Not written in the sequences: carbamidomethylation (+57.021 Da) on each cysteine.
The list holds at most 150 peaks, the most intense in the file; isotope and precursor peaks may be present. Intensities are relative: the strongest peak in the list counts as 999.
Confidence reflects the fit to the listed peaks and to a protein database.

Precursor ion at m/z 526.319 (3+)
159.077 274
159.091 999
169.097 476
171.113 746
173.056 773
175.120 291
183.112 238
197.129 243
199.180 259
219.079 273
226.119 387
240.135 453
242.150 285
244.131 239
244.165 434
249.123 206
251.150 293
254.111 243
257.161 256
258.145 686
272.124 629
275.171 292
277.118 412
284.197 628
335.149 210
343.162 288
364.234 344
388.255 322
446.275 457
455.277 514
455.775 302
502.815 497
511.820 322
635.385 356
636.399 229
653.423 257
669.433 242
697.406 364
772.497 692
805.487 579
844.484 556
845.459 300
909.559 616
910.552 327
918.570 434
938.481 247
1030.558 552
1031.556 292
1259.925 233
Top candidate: N[Deamidated]GVAVILHTVAILQK (confidence 0.98)
Modified residues: deamidation on N1; Molecular formula: C72H125N19O20; Calculated monoisotopic mass: 1575.9348 Da; Share of listed intensity explained: 43%; Backbone bonds with an ion: 8 of 14; Organism: Cupriavidus metallidurans; Order not shown by the fragments: N1-G2, V5-I6, T9-I12, Q14-K15
Identified fragments:
173.056 → b2+
244.131 → a3+
254.111 → b3-H2O+
257.161 → y2-H2O+
258.145 → y2-NH3+
272.124 → b3+
275.171 → y2+
284.197 → int(AVI)
343.162 → b4+
364.234 → int(ILH)
388.255 → y3+
446.275 → y8-H2O++
455.277 → y8++
455.775 → y8++ 13C
502.815 → y9-H2O++
511.820 → y9++
653.423 → y12++
772.497 → y7+
909.559 → y8+

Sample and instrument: The biological source of the sample is Cupriavidus metallidurans CH34. Sample conditions: medium: Tris-buffered mineral salt medium with sodium gluconate. Digestion enzyme: trypsin. Instrument: Orbitrap Exploris 480, HCD.